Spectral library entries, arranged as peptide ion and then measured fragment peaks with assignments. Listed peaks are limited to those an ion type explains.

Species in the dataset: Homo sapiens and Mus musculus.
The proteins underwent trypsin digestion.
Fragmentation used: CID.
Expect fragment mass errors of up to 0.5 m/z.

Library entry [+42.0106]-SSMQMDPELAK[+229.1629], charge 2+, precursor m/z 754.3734
348.09 260 b3+
376.13 999 y1+
447.10 394 y2+
475.95 214 b4+
607.00 251 b5+
690.24 495 y10++
786.36 740 y5+
787.30 485 y5+ M+1
901.29 205 y6+
1032.33 160 y7+
1132.32 177 b10+
Match confidence: very likely